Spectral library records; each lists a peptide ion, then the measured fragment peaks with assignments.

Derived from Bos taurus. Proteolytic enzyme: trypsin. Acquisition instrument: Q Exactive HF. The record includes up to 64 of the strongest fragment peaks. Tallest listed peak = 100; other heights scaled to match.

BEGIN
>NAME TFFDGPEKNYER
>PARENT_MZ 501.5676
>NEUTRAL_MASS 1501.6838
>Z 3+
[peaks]
120.081 / 37 <Imm-F>
129.103 / 15
130.462 / 6
150.107 / 6
175.119 / 9 <y1+>
197.130 / 6
212.957 / 14
212.981 / 15
221.128 / 100 <a2+>
238.743 / 6
249.124 / 13 <b2+>
361.380 / 6
369.997 / 6
468.230 / 12 <y7++>
492.304 / 9
496.743 / 73 <y8++>
554.257 / 16 <y9++>
554.757 / 16 <y9++ isotope>
556.400 / 7
581.267 / 16 <y4+>
627.789 / 52 <y10++>
701.329 / 9 <y11++>
709.362 / 9 <y5+>
942.212 / 7
END
Probability: 0.99

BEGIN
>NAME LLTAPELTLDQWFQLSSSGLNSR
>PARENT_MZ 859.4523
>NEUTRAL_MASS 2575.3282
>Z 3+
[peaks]
195.075 / 13
199.180 / 29 <a2+>
215.138 / 17 <int(LT)>
227.102 / 13 <int(PE)>
227.175 / 24 <b2+>
229.118 / 21 <int(LD)>
262.150 / 14 <y2+>
276.131 / 16
291.650 / 14
298.175 / 16
303.553 / 24
303.586 / 17
310.210 / 13 <b3-H2O+>
328.224 / 16 <b3+>
340.188 / 11 <int(PEL)>
381.251 / 15 <b4-H2O+>
408.211 / 12
500.182 / 12
517.833 / 13
529.773 / 12
546.299 / 32 <y5+>
546.763 / 12
633.334 / 31 <y6+>
665.308 / 15
674.304 / 14
720.361 / 34 <y7+>
743.389 / 16
807.394 / 100 <y8+>
920.474 / 73 <y9+>
921.466 / 14
939.475 / 19
1031.510 / 20 <y10-NH3+>
1048.525 / 48 <y10+>
1177.640 / 14 <b11-H2O+>
1195.628 / 47 <y11+>
1381.701 / 18 <y12+>
END
Probability: 0.99

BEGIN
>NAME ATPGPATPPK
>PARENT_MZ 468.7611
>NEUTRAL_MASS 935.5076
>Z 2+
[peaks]
70.066 / 80 <Imm-P>
72.045 / 7
72.081 / 30
74.061 / 19 <Imm-T>
84.045 / 16
84.081 / 48 <Imm-K-NH3>
86.097 / 72
87.080 / 9
100.076 / 8
100.087 / 6
101.071 / 11
102.056 / 10
102.091 / 16
104.053 / 24
108.130 / 6
110.071 / 23
114.091 / 6
115.086 / 9
119.081 / 7
120.081 / 7
127.086 / 14
129.102 / 42 <y1-H2O+>
130.087 / 12 <y1-NH3+>
131.118 / 10
136.076 / 32
145.097 / 30 <a2+>
147.113 / 30 <y1+>
149.074 / 7
155.082 / 19 <b2-H2O+>
159.100 / 10
159.113 / 61
169.133 / 19
173.092 / 28 <b2+>
175.119 / 23
187.108 / 15
194.504 / 6
200.926 / 6
201.123 / 7
202.085 / 8
212.103 / 8
212.963 / 15
222.087 / 9
224.041 / 9
225.122 / 7
226.119 / 7 <int(GPA)>
235.118 / 15
237.123 / 19
239.114 / 40
242.149 / 14 <a3+>
244.165 / 8 <y2+>
260.106 / 8
272.172 / 9
305.681 / 29 <y6++>
341.217 / 23 <y3+>
370.236 / 17
382.718 / 100 <y8++>
406.292 / 7
450.245 / 9
610.355 / 17 <y6+>
667.377 / 14 <y7+>
693.324 / 6
739.461 / 9
764.422 / 17 <y8+>
940.830 / 8
END
Probability: 0.99